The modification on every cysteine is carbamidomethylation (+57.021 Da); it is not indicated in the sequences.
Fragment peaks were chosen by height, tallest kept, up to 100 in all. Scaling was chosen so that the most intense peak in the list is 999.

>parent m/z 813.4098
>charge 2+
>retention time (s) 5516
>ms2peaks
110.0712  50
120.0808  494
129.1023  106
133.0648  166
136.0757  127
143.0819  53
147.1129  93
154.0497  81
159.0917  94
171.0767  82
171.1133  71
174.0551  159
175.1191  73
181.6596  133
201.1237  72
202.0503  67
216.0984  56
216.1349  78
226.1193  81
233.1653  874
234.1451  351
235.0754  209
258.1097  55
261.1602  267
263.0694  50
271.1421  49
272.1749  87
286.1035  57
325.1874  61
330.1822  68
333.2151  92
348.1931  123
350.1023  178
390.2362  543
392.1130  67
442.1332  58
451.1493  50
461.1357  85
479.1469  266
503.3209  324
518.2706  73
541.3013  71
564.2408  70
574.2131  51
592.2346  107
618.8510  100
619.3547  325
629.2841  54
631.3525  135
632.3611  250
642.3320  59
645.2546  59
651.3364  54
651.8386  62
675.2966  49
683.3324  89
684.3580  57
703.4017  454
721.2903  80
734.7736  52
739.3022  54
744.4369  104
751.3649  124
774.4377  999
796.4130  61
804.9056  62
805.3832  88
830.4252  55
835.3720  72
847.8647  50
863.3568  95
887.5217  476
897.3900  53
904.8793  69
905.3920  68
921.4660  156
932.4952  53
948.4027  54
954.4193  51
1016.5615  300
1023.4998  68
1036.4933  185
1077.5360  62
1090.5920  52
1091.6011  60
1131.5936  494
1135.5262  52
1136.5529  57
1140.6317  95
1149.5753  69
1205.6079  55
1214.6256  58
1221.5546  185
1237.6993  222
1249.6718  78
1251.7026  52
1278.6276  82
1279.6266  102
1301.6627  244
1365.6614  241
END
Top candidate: FLSM[+15.9949]DEIAAEIGVSK - 99%
Mods: oxidation on M4
Chemical formula: C71H116N16O25S
Calculated mass: 1624.8018 Da
Error: +2.0 ppm
Cleavages seen: 13 of 14
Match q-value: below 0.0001
Organism: Mycobacterium tuberculosis
Measured neutral mass: 1624.805 Da
Order not shown by the fragments: F1-L2
Ion assignments:
120.08  imm. F
129.10  y1-H2O
143.08  AA internal
147.11  y1
171.11  IG internal
201.12  LS internal
216.13  y2-H2O
233.17  a2
234.15  y2
235.08  SM[+15.9949] internal
261.16  b2
263.07  M[+15.9949]D internal
330.18  b3-H2O
333.22  y3
348.19  b3
350.10  SM[+15.9949]D internal
390.24  y4
392.11  M[+15.9949]DE internal
479.15  SM[+15.9949]DE internal
503.32  y5
632.36  y6
651.34  y13-CH4SO 2+
651.84  y13-CH4SO 2+ isotope
675.30  b6-CH4SO
683.33  y13 2+
703.40  y7
721.29  b6-H2O
739.30  b6
774.44  y8
887.52  y9
1016.56  y10
1131.59  y11
1214.63  y12-CH4SO
1278.63  y12
1279.63  y12 isotope
1301.66  y13-CH4SO
1365.66  y13

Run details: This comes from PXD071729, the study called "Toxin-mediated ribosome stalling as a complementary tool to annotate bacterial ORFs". Derived from Mycobacterium tuberculosis H37Rv. The sample was digested using trypsin. Data acquired on Orbitrap Eclipse.